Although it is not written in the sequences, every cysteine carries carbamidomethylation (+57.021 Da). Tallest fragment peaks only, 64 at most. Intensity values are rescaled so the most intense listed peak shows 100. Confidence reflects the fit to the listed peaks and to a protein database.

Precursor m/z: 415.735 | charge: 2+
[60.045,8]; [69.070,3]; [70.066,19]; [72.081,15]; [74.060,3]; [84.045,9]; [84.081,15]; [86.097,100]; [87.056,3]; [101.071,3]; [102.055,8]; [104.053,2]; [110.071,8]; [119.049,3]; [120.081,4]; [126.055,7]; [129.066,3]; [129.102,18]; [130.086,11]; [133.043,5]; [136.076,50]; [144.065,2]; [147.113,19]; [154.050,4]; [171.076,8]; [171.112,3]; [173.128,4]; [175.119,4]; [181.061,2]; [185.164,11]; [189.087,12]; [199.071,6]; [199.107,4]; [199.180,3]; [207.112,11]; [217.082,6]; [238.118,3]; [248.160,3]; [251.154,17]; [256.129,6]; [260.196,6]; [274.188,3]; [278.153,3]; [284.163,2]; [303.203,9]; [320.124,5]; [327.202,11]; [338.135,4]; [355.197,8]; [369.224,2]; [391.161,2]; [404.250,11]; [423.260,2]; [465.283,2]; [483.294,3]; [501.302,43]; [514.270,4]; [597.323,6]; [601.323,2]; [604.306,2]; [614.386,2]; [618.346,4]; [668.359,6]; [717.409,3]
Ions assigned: y_1 +K 147.113, y_3 +GV 303.203, y_4 +T 404.250, y_5 +P 501.302, y_5^2 251.154, y_6 +I 614.386, b_2 +ES 217.082, y_1-H2O 129.102, y_1-NH3 130.086, y_5-H2O 483.294, b_2-H2O 199.071, a_1 102.055, a_2 189.087, PT-CO internal 171.112, PT internal 199.107, PTG-H2O internal 238.118, PTG internal 256.129, PTGV internal 355.197, imm(S) 60.045, imm(P) 70.066, imm(V) 72.081, imm(T) 74.060, imm(E-H2O) 84.045, imm(K-NH3) 84.081, imm(L/I) 86.097
Ranked matches:
1. ESIPTGVK (prob. 0.99)
Mods: none | Calculated mass: 829.4545 Da | Explained intensity: 63% | Bonds covered: 5 of 7 | Source protein: Mitochondrial 2-oxoglutarate/malate carrier protein (MEDL_28930, A0A8S3S3E6) | Organism: Mytilus edulis

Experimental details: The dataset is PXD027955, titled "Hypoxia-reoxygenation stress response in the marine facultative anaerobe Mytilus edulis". Organism: Mytilus edulis. Digested with trypsin. Spectrometer: Q Exactive.